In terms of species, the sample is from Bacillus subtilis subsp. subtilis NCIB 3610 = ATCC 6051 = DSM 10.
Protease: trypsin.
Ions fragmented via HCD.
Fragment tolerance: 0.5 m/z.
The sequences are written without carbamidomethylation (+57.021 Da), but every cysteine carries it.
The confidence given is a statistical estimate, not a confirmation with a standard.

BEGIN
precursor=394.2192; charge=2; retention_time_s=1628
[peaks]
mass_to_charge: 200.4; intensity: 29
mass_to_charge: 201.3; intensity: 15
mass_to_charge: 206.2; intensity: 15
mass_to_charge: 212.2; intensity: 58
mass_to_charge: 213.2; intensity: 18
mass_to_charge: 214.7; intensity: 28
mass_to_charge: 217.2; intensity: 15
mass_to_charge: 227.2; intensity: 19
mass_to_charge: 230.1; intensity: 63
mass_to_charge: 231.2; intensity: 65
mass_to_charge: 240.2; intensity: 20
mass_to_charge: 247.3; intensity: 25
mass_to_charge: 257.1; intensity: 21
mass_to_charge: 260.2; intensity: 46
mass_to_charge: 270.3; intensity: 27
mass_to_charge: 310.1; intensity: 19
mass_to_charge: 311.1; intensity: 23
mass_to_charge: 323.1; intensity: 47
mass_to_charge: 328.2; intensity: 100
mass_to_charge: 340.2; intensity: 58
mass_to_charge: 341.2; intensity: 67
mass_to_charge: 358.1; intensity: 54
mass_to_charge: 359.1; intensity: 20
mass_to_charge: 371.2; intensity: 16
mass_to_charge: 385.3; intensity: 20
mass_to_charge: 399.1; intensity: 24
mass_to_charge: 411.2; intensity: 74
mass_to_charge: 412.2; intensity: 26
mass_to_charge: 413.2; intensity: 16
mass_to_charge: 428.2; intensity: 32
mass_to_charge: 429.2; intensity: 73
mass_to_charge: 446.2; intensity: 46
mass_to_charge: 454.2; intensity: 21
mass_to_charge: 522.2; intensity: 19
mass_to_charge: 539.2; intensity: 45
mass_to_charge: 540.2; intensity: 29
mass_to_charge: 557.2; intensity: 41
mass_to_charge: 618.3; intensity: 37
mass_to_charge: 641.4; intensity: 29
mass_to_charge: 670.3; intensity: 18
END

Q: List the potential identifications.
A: AQQTQLV
Confidence: confident

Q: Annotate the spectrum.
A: {"328.2": "b3", "411.2": "b4-H2O", "429.2": "b4", "341.2": "y3-H2O", "231.2": "y2", "557.2": "b5", "311.1": "b3-NH3", "385.3": "precursor-H2O++", "310.1": "b3-H2O", "670.3": "b6"}

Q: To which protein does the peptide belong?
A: 5-methyltetrahydropteroyltriglutamate--homocysteine methyltransferase (metE, P80877), residues 756 to 762.

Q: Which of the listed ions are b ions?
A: b3, b4, b5 and b6.

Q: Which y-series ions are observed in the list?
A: y2.